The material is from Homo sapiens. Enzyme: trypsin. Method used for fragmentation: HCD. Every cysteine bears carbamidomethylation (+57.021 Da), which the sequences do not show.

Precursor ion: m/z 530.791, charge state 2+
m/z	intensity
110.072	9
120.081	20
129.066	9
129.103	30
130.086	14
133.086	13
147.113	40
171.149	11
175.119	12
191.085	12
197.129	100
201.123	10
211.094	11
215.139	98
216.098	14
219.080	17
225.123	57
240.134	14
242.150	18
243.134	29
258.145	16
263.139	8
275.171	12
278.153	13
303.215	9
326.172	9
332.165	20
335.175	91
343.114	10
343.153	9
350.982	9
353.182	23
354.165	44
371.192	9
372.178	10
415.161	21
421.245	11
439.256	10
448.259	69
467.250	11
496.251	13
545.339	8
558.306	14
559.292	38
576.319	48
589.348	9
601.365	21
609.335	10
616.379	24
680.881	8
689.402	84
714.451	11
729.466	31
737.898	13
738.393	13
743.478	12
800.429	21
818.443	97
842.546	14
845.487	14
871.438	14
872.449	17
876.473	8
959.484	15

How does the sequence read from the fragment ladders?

Precursor: m/z 530.791; charge: 2+; neutral mass: 1059.567 Da.

y series, C-terminal residue first, counted from water plus a proton (19.018):
y1 147.113: +128.095 = K
y2 278.153: +131.040 = M
y3 335.175: +57.022 = G
y4 448.259: +113.084 = L/I
y5 576.319: +128.060 = Q
y6 689.402: +113.083 = L/I
y7 818.443: +129.041 = E
MH+ minus the last y ion: 242.13 = possibly E + L/I, or K + N

b series, read from the N-terminus, beginning at a proton (1.007):
b2 243.134: +242.127 = possibly E + L/I, or K + N
b3 372.178: +129.044 = E

These singly charged ions give only part of the sequence: [242.127 Da]ELQLGMK. Mass does not tell L from I, so L stands for either.

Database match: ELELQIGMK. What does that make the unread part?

The gap of 242.127 is EL, calculated 242.127.
Total: 1059.563 Da calculated, 1059.567 Da from the precursor.

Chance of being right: 99%
Peak identities: 215.139 [a2]; 818.443 [y7]; 335.175 [y3]; 689.402 [y6]; 448.259 [y4]; 225.123 [b2-H2O]; 576.319 [y5]; 354.165 [b3-H2O]; 147.113 [y1]; 559.292 [y5-NH3]; 129.103 [y1-H2O]; 243.134 [b2]; 353.182 [int(ELQ-H2O)]; 800.429 [y7-H2O]; 242.150 [int(LQ)]; 130.086 [y1-NH3]; 278.153 [y2]; 467.250 [b4-H2O]; 372.178 [b3]; 371.192 [int(ELQ)]